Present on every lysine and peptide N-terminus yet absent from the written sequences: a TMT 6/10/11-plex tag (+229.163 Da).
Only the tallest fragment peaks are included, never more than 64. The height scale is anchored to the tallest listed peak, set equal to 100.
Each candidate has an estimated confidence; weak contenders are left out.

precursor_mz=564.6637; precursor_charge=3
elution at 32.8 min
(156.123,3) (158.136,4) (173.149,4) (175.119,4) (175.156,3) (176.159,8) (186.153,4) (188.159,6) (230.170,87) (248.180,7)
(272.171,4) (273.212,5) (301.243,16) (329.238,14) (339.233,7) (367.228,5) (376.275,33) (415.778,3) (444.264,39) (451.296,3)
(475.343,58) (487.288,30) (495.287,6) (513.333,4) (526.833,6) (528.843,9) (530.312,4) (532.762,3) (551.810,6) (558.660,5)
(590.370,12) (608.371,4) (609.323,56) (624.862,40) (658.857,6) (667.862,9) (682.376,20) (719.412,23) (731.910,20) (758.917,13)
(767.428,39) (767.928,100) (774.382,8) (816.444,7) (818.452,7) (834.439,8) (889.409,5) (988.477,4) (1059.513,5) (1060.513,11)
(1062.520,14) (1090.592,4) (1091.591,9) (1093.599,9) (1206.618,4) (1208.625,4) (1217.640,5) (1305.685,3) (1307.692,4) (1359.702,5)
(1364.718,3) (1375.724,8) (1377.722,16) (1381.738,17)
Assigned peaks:
mz,ion
376.275,y(1) +K
475.343,y(2) +V
590.370,y(3) +D
719.412,y(4) +E
834.439,y(5) +D
624.862,y(7)(2+) +GK
682.376,y(8)(2+) +D
329.238,b(1) +V
444.264,b(2) +D
487.288,b(5)(2+) +GKD
551.810,b(6)(2+) +E
1217.640,b(7) +D
609.323,b(7)(2+)
658.857,b(8)(2+) +V
301.243,a(1)
558.660,precursor-H2O(3+)
530.312,internal DGK
230.170,intact tag
Leading candidate: VDGKDEDVK
How sure: high
Formula: C65[13C]12H129N14[15N]3O24; Matched intensity: 52%; Cleavages seen: 7 of 8; Order not fixed by the main ion series: G3-K4

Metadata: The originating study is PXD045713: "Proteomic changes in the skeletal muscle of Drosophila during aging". Sample origin: Drosophila melanogaster. Conditions of this sample: run type: fraction series; strain: w1118; material: thorax (skeletal muscle), male; mixed conditions: age 1 week and 8 weeks; fraction: 4. Digest: trypsin. Peptides were fragmented with HCD and the spectra were recorded on Orbitrap Fusion.